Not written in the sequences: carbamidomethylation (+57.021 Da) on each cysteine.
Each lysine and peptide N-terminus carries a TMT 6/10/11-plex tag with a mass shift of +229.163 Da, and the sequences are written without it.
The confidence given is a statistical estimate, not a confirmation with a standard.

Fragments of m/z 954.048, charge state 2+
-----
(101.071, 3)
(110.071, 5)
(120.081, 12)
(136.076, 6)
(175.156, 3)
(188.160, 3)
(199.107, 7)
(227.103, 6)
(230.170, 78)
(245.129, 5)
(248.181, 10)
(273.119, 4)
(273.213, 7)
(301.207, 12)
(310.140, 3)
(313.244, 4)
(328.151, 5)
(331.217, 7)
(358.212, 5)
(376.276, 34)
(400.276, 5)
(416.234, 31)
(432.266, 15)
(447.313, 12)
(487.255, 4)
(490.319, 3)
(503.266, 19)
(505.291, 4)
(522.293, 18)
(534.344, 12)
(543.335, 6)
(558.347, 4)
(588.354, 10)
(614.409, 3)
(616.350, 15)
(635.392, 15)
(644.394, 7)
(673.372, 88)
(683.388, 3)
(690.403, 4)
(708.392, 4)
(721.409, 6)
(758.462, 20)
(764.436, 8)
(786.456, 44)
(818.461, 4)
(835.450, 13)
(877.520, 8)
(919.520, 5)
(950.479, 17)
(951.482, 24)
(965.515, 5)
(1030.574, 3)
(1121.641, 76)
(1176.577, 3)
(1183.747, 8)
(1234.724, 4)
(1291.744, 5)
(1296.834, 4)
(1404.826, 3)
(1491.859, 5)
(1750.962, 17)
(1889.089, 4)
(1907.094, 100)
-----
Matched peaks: immonium F (120.081); tag ion (230.170); int(PF) (245.129); a1 (273.213); b1 (301.207); int(IPF) (358.212); y1 (376.276); b2 (416.234); y2 (447.313); int(PFLE) (487.255); b3 (503.266); y3 (534.344); a4 (588.354); b4 (616.350); y4 (635.392); b5 (673.372); a6 (758.462); y5 (764.436); b6 (786.456); y6 (877.520); b8 (1030.574); y8 (1121.641); y9 (1234.724); y10 (1291.744); y11 (1404.826); y12 (1491.859); precursor (1907.094)
Best candidate: ADSLGIPFLETSAK [99%]
Theoretical neutral mass: 1906.0817 Da; Explained intensity: 72%; Backbone bonds with an ion: 12 of 13; Peptide ends: one end was not made by the enzyme; Order not shown by the fragments: P7-F8

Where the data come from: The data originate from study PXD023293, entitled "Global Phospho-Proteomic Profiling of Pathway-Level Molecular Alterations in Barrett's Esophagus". Organism: Homo sapiens. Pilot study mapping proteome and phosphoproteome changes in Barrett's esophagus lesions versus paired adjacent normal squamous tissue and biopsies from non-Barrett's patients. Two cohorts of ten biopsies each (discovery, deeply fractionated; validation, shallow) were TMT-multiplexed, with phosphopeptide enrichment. Experimental condition: material: esophageal biopsy; multiplexed: Barrett's esophagus, paired adjacent normal and non-Barrett's control biopsies. Protein cleavage by trypsin. Which instrument? Q Exactive HF-X. Fragment m/z values are singly charged equivalents where a charge could be assigned, and as recorded otherwise.